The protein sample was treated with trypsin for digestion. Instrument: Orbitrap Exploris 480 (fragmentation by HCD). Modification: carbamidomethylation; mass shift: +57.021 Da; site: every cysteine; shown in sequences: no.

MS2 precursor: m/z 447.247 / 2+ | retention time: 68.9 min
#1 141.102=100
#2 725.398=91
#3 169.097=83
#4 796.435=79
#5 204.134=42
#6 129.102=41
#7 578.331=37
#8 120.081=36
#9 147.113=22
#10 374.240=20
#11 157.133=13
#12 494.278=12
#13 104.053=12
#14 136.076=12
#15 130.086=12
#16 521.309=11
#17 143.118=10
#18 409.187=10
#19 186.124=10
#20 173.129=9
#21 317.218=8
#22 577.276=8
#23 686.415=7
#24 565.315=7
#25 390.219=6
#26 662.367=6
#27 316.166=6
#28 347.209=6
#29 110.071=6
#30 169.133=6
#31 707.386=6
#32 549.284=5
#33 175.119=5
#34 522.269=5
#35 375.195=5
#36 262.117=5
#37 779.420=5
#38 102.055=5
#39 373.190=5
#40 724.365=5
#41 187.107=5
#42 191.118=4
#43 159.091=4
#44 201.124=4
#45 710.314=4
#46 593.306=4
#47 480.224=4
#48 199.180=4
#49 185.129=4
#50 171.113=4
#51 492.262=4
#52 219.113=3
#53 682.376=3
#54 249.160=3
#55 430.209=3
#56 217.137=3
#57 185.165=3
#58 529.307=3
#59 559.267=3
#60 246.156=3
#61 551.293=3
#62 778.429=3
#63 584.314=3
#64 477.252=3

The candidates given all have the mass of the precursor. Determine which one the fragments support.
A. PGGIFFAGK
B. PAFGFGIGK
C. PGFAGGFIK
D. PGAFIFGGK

B, i.e. PAFGFGIGK. Matching the b and y ions to the spectrum gives 3 for A, 12 for B, 5 for C and 5 for D.

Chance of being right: 0.99
Annotation: 120.081 imm. F, 129.102 y1-H2O, 130.086 y1-NH3, 141.102 a2, 143.118 int(GI-CO), 147.113 y1, 169.097 b2, 171.113 int(GI), 186.124 y2-H2O, 187.107 y2-NH3, 191.118 int(AF-CO), 204.134 y2, 219.113 int(AF), 262.117 int(GFG), 316.166 b3, 317.218 y3, 373.190 b4, 374.240 y4, 409.187 int(FGFG), 521.309 y5, 549.284 a6, 559.267 b6-H2O, 577.276 b6, 578.331 y6, 725.398 y7, 796.435 y8